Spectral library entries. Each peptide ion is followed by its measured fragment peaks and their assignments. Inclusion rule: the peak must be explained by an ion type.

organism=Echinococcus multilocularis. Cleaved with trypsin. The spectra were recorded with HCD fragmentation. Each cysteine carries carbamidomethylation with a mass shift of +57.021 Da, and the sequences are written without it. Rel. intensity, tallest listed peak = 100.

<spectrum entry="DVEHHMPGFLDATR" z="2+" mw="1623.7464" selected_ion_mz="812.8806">
<mz>120.082 158.092 175.119 187.107 215.103 241.111 247.131 249.097 267.109 269.106 275.126 347.204 366.178 386.157 404.169 453.208 462.230 481.204 530.263 572.781 590.268 618.263 641.312 721.308 749.303 755.360 779.405 858.446 859.438 876.458 989.489 990.471 1007.498 1144.558</mz>
<h>4.5 2.9 17.8 6.2 4.0 2.5 3.2 3.0 8.1 8.9 9.7 23.8 2.7 3.6 4.7 8.3 3.0 25.4 3.1 4.1 22.5 28.2 8.0 6.6 16.0 2.6 5.9 2.5 3.5 100.0 3.8 3.0 42.3 34.3</h>
<label>"F immonium" "y1-NH3" "y1" "a2" "b2" "int. HM-CO" "int. HH-CO" "int. EH-H2O" "int. EH" "int. HM" "int. HH" "y3" "int. VEH" "int. EHH-H2O" "int. EHH" "a4" "y4" "b4" "int. PGFLD" "y10 2+" "a5" "b5" "y11 2+" "a6" "b6" "y13 2+" "y7" "y8-H2O" "y8-NH3" "y8" "y9-H2O" "y9-NH3" "y9" "y10"</label>
</spectrum>
Estimated confidence: 0.99

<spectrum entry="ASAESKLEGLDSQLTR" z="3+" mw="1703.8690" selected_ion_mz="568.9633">
<mz>131.082 141.066 159.076 173.092 175.119 198.124 201.087 201.124 212.102 215.140 216.134 229.117 276.167 288.119 389.251 500.282 517.311 604.341 630.352 673.866 674.364 719.368 729.380 773.904 832.449 873.435 889.476 1000.497 1018.519 1131.600</mz>
<h>100.0 28.2 80.4 13.0 77.4 15.2 15.7 21.3 30.3 15.8 62.4 13.5 24.0 14.4 40.2 15.4 36.6 99.3 12.7 16.9 18.0 97.1 18.1 19.0 21.9 13.1 89.5 15.0 73.1 79.7</h>
<label>"a2" "b2-H2O" "b2" "int. AE-CO" "y1" "int. SK-H2O" "int. AE" "int. LD-CO" "b3-H2O" "int. LT" "int. SK" "int. LD" "y2" "int. SAE" "y3" "y4-NH3" "y4" "y5" "y11 2+" "y12 2+" "y12 2+ isotope" "y6" "y13-H2O 2+" "y14 2+" "y7" "b9" "y8" "y9-H2O" "y9" "y10"</label>
</spectrum>
Estimated confidence: 0.99

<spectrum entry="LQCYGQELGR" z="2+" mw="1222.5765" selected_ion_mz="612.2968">
<mz>86.097 101.071 133.043 136.076 157.109 158.094 175.119 186.086 214.155 225.123 232.141 242.150 345.225 402.179 474.268 546.747 602.324 659.347 822.411 965.421 982.440 1093.468</mz>
<h>100.0 6.8 10.6 33.1 3.9 8.5 23.3 4.8 3.9 21.2 16.5 43.8 14.6 9.9 10.5 18.0 6.0 44.1 41.0 5.6 81.6 7.8</h>
<label>"L/I immonium" "Q immonium" "C(cam) immonium" "Y immonium" "y1-H2O" "y1-NH3" "y1" "int. GQ" "a2" "b2-NH3" "y2" "b2" "y3" "b3" "y4" "y9-H2O 2+" "y5" "y6" "y7" "y8-NH3" "y8" "y9-NH3"</label>
</spectrum>
Estimated confidence: 0.99

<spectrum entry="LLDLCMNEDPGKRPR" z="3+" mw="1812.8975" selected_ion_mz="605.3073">
<mz>133.043 175.119 199.180 201.124 227.175 229.118 264.084 272.172 274.123 292.079 342.202 347.210 355.725 389.148 490.159 534.781 596.362 600.302 680.318 693.419 710.442 728.347 736.859 785.860 794.373 850.918</mz>
<h>11.4 11.6 42.6 9.7 11.8 5.2 2.8 7.5 4.4 3.5 16.4 7.6 100.0 8.7 3.2 4.9 3.6 5.7 12.4 10.8 55.4 3.0 8.1 3.8 23.6 5.4</h>
<label>"C(cam) immonium" "y1" "a2" "int. LD-CO" "b2" "int. LD" "int. CM-CO" "y2" "int. LC" "int. CM" "b3" "y6-NH3 2+" "y6 2+" "int. DLC" "int. MNED" "y9 2+" "y5-NH3" "y10 2+" "y11 2+" "y6-NH3" "y6" "b6-H2O" "y12 2+" "y13-NH3 2+" "y13 2+" "y14 2+"</label>
</spectrum>
Estimated confidence: 0.99

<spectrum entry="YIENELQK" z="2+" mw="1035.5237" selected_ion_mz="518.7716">
<mz>84.045 84.082 86.097 101.072 102.056 129.102 130.087 136.076 147.113 215.141 226.083 242.151 243.134 244.094 249.160 257.162 258.144 275.172 277.155 355.125 357.179 373.136 388.254 631.340 742.376 743.360 760.382 873.468</mz>
<h>4.3 8.0 51.5 5.4 2.7 12.7 5.2 100.0 10.3 3.3 1.9 2.5 2.7 5.4 58.4 5.3 10.1 7.9 5.0 8.2 2.9 10.3 7.9 6.7 5.5 4.0 21.4 4.2</h>
<label>"E-H2O immonium" "K-NH3 immonium" "L/I immonium" "Q immonium" "E immonium" "y1-H2O" "y1-NH3" "Y immonium" "y1" "int. IE-CO" "int. EN-H2O" "int. LQ" "int. IE" "int. EN" "a2" "y2-H2O" "y2-NH3" "y2" "b2" "int. ENE-H2O" "int. IEN" "int. ENE" "y3" "y5" "y6-H2O" "y6-NH3" "y6" "y7"</label>
</spectrum>
Estimated confidence: 0.99